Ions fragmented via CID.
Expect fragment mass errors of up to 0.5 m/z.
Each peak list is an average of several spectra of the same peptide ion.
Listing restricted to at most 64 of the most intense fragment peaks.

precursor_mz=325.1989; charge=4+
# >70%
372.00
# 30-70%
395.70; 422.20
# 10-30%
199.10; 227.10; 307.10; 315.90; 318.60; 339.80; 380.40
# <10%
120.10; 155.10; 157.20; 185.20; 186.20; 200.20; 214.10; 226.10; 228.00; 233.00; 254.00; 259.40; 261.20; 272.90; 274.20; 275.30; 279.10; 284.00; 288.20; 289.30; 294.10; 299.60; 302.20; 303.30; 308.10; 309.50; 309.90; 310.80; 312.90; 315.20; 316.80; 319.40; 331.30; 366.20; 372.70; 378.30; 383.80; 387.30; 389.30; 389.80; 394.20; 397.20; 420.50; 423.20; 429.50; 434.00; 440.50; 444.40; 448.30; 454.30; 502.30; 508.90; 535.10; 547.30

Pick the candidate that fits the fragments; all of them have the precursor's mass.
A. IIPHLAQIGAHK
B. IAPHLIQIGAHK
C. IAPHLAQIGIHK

Which one? C, IAPHLAQIGIHK.

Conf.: 0.99
Peaks accounted for: 185.20 [b2] | 199.10 [y3++] | 339.80 [y9+++ or y6-NH3++] | 372.00 [y10+++] | 395.70 [y11+++] | 454.30 [y4]